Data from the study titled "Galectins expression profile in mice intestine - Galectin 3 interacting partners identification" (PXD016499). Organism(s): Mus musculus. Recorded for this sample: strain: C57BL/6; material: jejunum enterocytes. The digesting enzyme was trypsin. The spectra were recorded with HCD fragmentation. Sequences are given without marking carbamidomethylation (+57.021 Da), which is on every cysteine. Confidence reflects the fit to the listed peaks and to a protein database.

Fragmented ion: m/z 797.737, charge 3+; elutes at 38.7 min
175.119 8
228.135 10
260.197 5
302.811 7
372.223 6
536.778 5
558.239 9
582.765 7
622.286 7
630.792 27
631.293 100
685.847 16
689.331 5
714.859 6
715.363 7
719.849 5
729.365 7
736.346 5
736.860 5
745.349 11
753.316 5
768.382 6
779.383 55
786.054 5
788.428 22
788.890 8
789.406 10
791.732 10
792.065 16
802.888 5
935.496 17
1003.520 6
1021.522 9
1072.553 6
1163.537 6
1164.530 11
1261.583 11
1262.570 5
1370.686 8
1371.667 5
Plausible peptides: {"APPRPYHTTPNSHFGTENVLR": "fairly confident"}
PTMs: none; Chemical formula: C106H159N33O31; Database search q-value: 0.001; Protein: Extended synaptotagmin-1 (Esyt1, Q3U7R1); Measured neutral mass: 2390.189 Da; Peptide ends: one end was not made by the enzyme
Marked peaks: y1 (175.119), y9++ (536.778), y12++ (685.847), b13-H2O++ (719.849), y7 (788.428), precursor-H2O+++ (791.732), precursor-NH3+++ (792.065), y8 (935.496), b9-H2O (1003.520), b9 (1021.522), y9 (1072.553), y12 (1370.686)